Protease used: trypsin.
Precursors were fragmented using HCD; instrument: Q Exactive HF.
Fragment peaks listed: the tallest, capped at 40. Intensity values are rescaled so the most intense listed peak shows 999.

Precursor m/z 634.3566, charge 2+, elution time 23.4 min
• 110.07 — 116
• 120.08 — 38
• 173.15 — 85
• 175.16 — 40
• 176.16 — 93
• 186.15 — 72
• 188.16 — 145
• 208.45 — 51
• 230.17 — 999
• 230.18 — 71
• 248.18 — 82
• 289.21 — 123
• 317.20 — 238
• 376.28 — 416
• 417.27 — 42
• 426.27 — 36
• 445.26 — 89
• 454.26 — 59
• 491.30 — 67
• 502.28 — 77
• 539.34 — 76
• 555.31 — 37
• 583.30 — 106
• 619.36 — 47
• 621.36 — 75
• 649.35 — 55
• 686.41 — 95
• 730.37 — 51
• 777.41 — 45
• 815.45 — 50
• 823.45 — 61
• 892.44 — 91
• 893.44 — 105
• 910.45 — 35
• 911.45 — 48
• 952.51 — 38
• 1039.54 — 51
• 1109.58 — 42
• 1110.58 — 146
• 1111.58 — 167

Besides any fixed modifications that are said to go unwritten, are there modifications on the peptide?
Yes, the peptide carries a TMT 6/10/11-plex tag on the N-terminus and a TMT 6/10/11-plex tag on K7.

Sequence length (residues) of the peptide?
Residue count: 7.

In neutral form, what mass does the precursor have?
By the relation M = (m/z − 1.00728) × 2, M is 1266.699 Da.

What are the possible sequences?
[+229.1629]-SQGFQDK[+229.1629]
Estimated probability: 99%

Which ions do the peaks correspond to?
ion	m/z
imm. F	120.08
tag ion	230.17
a1	289.21
b1	317.20
y1	376.28
a2	417.27
b2	445.26
y2	491.30
b3	502.28
y3	619.36
a4	621.36
b4	649.35
b5	777.41
y5	823.45
b6	892.44

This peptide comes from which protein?
Islet cell autoantigen 1 (ICA1, Q05084), residues 100 to 106.

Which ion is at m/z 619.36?
m/z 619.36 is labelled y3, which refers to the last 3 residues (QDK), charge 1+.

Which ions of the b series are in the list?
b1, b2, b3, b4, b5 and b6.

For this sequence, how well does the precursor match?
Theoretical m/z 634.3560; mass error +1.0 ppm.